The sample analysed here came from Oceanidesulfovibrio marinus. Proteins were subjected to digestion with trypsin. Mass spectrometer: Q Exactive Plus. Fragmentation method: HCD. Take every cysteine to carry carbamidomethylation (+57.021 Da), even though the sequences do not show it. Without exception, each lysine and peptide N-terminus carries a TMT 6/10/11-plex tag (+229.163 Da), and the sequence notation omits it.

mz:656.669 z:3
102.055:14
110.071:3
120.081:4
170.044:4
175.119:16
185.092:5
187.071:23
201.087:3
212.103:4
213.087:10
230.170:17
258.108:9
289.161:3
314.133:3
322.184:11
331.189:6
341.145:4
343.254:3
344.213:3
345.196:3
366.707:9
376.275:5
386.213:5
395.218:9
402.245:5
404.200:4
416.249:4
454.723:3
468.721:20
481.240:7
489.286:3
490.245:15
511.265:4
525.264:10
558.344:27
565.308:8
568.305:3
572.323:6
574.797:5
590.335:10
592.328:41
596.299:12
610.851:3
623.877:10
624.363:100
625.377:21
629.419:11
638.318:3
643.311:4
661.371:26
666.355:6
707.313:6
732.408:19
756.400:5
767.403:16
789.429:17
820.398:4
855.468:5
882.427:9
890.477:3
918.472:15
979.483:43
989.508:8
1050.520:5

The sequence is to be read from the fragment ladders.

Precursor record: m/z 656.669 | charge 3+ | neutral mass 1966.985 Da.

Reading the y ions from the C-terminus, with water plus a proton (19.018) as the start:
y1 175.119: +156.101 = R
y2 289.161: +114.042 = N
y3 402.245: +113.084 = L/I
y4 565.308: +163.063 = Y
y5 666.355: +101.047 = T
y6 767.403: +101.048 = T
y7 882.427: +115.024 = D
y8 979.483: +97.056 = P
y9 1050.520: +71.037 = A
The last y ion falls 917.47 short of MH+, which corresponds to a gap of unknown composition

b series, read from the N-terminus, beginning at a proton (1.007):
b? 489.286: +488.279 = possibly C(+57.02) + V, or M + Q, after taking off the terminal +229.16
b? 590.335: +101.049 = T
b? 661.371: +71.036 = A
b? 732.408: +71.037 = A
b? 789.429: +57.021 = G
b? 918.472: +129.043 = E
b? 989.508: +71.036 = A

These singly charged ions give only part of the sequence: [488.279]TAAGEAPDTTYLNR. Any L could be I.

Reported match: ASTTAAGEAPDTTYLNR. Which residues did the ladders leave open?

The gap of 488.279 is (+229.16)-AST, calculated 488.280.
Calculated mass 1966.980 Da; observed 1966.985 Da.

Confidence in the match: very high, 99%
Assignments: 102.055 = Imm-E | 175.119 = y1+ | 230.170 = whole tag | 258.108 = int. AGE | 289.161 = y2+ | 314.133 = int. PDT | 402.245 = y3+ | 481.240 = y8-H2O++ | 489.286 = b3+ | 490.245 = y8++ | 565.308 = y4+ | 572.323 = b4-H2O+ | 590.335 = b4+ | 661.371 = b5+ | 666.355 = y5+ | 732.408 = b6+ | 767.403 = y6+ | 789.429 = b7+ | 882.427 = y7+ | 890.477 = a8+ | 918.472 = b8+ | 979.483 = y8+ | 989.508 = b9+ | 1050.520 = y9+